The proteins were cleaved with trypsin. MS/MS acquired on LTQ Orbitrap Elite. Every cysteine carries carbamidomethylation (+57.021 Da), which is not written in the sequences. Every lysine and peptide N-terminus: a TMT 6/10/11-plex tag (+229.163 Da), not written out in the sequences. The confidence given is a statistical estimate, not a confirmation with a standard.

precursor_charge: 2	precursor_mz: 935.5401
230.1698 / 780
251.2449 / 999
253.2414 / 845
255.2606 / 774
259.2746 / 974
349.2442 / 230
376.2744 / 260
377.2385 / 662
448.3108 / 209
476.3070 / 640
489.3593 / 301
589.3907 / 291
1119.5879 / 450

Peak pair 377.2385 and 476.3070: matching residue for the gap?
gap=99.0685; residue=valine (V); residue mass=99.0684

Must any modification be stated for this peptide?
No, nothing to report.

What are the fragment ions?
y1+ 376.2744, y2+ 489.3593, b1+ 377.2385, b2+ 476.3070, b3+ 589.3907, b8+ 1119.5879, a1+ 349.2442, a2+ 448.3108, intact tag 230.1698

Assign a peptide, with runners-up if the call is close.
FVITNADEYVLK (confidence 99%)

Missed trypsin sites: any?
No.

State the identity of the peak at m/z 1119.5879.
m/z 1119.5879 is labelled b8+, which refers to the first 8 residues (FVITNADE), charge 1+.